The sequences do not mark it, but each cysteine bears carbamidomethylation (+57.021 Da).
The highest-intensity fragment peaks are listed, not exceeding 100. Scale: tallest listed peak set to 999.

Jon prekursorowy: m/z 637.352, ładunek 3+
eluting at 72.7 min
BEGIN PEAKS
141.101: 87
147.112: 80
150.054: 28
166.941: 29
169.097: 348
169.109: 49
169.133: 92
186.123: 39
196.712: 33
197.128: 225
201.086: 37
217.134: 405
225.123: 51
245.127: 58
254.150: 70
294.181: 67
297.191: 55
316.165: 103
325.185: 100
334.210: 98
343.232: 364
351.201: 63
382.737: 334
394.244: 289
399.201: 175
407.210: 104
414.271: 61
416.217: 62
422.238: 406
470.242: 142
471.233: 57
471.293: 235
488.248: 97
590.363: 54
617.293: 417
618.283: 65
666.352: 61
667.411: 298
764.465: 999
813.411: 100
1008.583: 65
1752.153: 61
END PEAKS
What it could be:
  PAFTAELTAPFPPVGAPVK (very strong)
Molecular formula: C92H140N20O24
Theoretical neutral mass: 1909.0349 Da
Share of listed intensity explained: 84%
Backbone bonds with an ion: 11 of 18
Protein match: Collagen alpha-1(VIII) chain (COL8A1, P27658)
Taxon: Homo sapiens
Termini: one end was not made by the enzyme
Residues the ladder does not order: P1-A2, T4-A5, L7-A9, P10-F11, P13-V14, P17-V18
What each peak is: 147.112 y1, 343.232 y3, 414.271 y4, 471.293 y5, 667.411 y7, 334.210 y7(2+), 764.465 y8, 382.737 y8(2+), 1008.583 y10, 169.097 b2, 316.165 b3, 488.248 b5, 617.293 b6, 399.201 b4-H2O, 470.242 b5-H2O, 813.411 b8-H2O, 141.101 a2, 169.133 internal PV-CO, 197.128 internal PV, 201.086 internal AE, 217.134 internal PF-CO, 245.127 internal PF, 254.150 internal PVG, 294.181 internal PPV, 325.185 internal PVGA, 351.201 internal PPVG, 422.238 internal PPVGA

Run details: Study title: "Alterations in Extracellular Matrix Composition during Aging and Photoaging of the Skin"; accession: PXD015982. The sample analysed here came from Homo sapiens. Sample details: material: skin, hip; extract: insoluble ECM fraction (CNBr digest). The enzyme used for digestion was trypsin. Which instrument and fragmentation? LTQ Orbitrap Velos and HCD.